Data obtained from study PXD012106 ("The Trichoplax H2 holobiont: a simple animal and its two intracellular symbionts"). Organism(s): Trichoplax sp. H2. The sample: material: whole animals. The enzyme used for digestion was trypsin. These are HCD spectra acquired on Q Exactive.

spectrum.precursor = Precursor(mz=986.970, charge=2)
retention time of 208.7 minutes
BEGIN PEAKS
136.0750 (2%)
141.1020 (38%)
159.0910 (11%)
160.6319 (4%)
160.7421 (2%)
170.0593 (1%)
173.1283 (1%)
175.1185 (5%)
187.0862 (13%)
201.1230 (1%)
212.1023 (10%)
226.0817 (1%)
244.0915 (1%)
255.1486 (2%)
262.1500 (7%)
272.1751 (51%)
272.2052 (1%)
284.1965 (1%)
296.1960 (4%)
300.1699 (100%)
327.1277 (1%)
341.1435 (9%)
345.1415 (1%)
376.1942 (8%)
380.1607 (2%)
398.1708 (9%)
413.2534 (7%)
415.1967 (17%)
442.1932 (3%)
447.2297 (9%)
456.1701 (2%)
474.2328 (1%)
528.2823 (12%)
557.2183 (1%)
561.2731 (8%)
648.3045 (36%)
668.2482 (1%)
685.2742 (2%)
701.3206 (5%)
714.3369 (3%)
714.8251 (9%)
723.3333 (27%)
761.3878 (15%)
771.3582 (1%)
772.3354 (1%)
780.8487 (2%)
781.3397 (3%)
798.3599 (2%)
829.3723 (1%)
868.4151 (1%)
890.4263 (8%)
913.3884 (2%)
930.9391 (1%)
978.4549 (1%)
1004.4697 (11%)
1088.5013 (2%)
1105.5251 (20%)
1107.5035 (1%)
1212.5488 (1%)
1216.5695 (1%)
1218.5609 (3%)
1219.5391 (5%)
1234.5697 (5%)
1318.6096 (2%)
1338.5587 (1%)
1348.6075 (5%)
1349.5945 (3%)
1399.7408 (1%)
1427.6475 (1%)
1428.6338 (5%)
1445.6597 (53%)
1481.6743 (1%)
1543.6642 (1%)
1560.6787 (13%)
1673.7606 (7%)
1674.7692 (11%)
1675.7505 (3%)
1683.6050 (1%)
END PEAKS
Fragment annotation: y(1) +R at 175.12 | y(2) +S at 262.15 | y(3) +N at 376.19 | y(4) +A at 447.23 | y(5) +N at 561.27 | y(6) +S at 648.30 | y(7) +I at 761.39 | y(8) +E at 890.43 | y(9) +N at 1004.47 | y(10) +T at 1105.53 | y(11) +E at 1234.57 | y(12) +N at 1348.61 | y(13) +P at 1445.66 | y(13)^2+ at 723.33 | y(14) +D at 1560.68 | y(14)^2+ at 780.85 | y(15) +L at 1673.76 | b(2) +IW at 300.17 | b(3) +L at 413.25 | b(4) +D at 528.28 | b(7) +PNE at 868.42 | b(10) +TNE at 1212.55 | y(10)-NH3 at 1088.50 | y(13)-H2O at 1427.65 | y(13)-NH3 at 1428.63 | y(13)-NH3^2+ at 714.83 | y(14)-NH3 at 1543.66 | y(14)-NH3^2+ at 772.34 | a(2) at 272.18 | precursor-NH3^2+ at 978.45 | IS-CO internal at 173.13 | IS internal at 201.12 | PN internal at 212.10 | NE-H2O internal at 226.08 | NE internal at 244.09 | DPN internal at 327.13 | PNE internal at 341.14 | NET internal at 345.14 | WLD internal at 415.20 | PNET internal at 442.19 | DPNE internal at 456.17 | PNETNE internal at 685.27 | immonium W at 159.09 | y(15) isotope at 1674.77
Proposed sequence: IWLDPNETNEISNANSR
Certainty: high
Mods: none
Elemental formula: C83H129N25O31
Theoretical neutral mass: 1971.9286 Da
Matched intensity: 80%
Stretches of unproven order: I1-W2